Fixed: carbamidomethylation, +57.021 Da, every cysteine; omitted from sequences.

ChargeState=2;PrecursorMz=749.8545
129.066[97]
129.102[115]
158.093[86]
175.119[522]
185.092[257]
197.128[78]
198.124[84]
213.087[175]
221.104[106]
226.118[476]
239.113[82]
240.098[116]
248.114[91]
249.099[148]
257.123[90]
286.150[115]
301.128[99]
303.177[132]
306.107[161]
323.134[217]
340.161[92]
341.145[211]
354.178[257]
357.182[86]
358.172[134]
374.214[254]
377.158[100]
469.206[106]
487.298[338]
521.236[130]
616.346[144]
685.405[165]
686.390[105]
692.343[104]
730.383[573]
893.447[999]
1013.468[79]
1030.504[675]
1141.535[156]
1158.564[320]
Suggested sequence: DPQQHYNELAQR (99%)
Modified residues: none; Theoretical neutral mass: 1497.6961 Da; Precursor error: -1.1 ppm; Matched intensity: 77%; Cleavages seen: 11 of 11; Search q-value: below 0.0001; Taxon: Proteus mirabilis; Neutral mass: 1497.694 Da; Order not shown by the fragments: none
Fragment assignments:
y1-NH3: 158.093
y1: 175.119
a2: 185.092
internal-PQ-CO: 198.124
b2: 213.087
internal-PQ: 226.118
internal-QQ: 257.123
y2-NH3: 286.150
internal-HY: 301.128
y2: 303.177
b3-H2O: 323.134
b3: 341.145
internal-PQQ: 354.178
y3: 374.214
b4: 469.206
y4: 487.298
y5: 616.346
y11++: 692.343
y6: 730.383
y7: 893.447
y8: 1030.504
y9-NH3: 1141.535
y9: 1158.564

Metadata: Species in the dataset: Candida albicans and Proteus mirabilis HI4320. The sample: strain: HI4320; medium: KBM cell culture medium; treatment: none (unconditioned medium); time: 5 h. Proteolysis was carried out with trypsin. The experiment used Q Exactive HF as its mass spectrometer.